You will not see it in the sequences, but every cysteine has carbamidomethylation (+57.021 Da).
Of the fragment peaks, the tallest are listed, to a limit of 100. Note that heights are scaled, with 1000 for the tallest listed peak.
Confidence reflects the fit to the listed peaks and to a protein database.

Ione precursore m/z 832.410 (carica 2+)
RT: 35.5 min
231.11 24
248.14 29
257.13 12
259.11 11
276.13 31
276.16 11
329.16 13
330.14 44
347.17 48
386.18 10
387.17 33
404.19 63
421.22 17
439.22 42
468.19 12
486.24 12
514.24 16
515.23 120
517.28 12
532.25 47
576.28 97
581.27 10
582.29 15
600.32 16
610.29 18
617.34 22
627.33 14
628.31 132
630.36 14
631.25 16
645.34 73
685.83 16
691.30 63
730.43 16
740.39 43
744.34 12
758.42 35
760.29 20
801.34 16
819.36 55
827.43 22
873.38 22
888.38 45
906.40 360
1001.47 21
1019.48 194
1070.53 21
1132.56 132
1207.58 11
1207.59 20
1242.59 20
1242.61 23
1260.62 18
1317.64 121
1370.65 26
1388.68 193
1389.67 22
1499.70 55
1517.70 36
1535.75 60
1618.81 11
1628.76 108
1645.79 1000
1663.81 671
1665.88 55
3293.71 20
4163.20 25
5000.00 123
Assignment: QFAGQLISQDHYEK
Confidence: almost certain, 99%
Modifications: none | Calculated monoisotopic mass: 1662.8002 Da | Share of listed intensity explained: 60% | Bond coverage: 13 of 13
Peak assignments: 248.14: a2; 257.13: int AGQ; 259.11: b2-NH3; 276.13: b2; 276.16: y2; 329.16: b3-H2O; 330.14: b3-NH3; 347.17: b3; 386.18: b4-H2O; 387.17: b4-NH3; 404.19: b4; 439.22: y3; 514.24: b5-H2O; 515.23: b5-NH3; 532.25: b5; 576.28: y4; 617.34: a6; 627.33: b6-H2O; 628.31: b6-NH3; 645.34: b6; 685.83: b12-H2O^2+; 691.30: y5; 730.43: a7; 758.42: b7; 819.36: y6; 888.38: y7-H2O; 906.40: y7; 1001.47: y8-H2O; 1019.48: y8; 1070.53: b10-H2O; 1132.56: y9; 1207.58: b11-H2O; 1242.61: y10-H2O; 1260.62: y10; 1317.64: y11; 1370.65: b12-H2O; 1499.70: b13-H2O; 1517.70: b13; 1535.75: y13; 1663.81: parent

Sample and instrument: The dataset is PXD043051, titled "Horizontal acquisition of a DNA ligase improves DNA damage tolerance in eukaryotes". Species: Adineta vaga. The protease here was trypsin. The instrument was timsTOF Pro.